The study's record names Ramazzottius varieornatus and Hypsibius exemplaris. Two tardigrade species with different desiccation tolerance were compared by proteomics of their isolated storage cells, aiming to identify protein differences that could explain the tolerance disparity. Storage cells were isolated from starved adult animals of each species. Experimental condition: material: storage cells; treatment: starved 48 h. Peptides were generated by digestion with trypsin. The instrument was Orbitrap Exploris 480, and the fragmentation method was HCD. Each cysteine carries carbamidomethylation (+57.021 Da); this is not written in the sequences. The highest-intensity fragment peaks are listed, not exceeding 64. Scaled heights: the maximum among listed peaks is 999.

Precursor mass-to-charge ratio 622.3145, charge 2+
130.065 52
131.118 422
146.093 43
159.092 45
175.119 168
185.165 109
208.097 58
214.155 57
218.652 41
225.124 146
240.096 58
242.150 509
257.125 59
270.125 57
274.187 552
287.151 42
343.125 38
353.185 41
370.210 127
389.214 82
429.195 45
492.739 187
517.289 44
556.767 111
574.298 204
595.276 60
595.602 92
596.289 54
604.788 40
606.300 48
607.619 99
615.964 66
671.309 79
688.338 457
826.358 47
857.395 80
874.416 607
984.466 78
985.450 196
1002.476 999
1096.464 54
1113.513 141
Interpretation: LQQWNGQDVR
Probability correct: 0.99
Calculated monoisotopic mass: 1242.6105 Da
Bonds covered: 7 of 9
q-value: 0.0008
Species: Hypsibius exemplaris
Ion assignments:
175.119 y1
274.187 y2
389.214 y3
574.298 y5
688.338 y6
874.416 y7
1002.476 y8
242.150 b2
370.210 b3
671.309 y6-NH3
857.395 y7-NH3
429.195 y7-NH3²⁺
984.466 y8-H2O
985.450 y8-NH3
492.739 y8-H2O²⁺
1113.513 y9-NH3
556.767 y9-H2O²⁺
225.124 b2-NH3
353.185 b3-NH3
214.155 a2
257.125 int QQ
159.092 imm W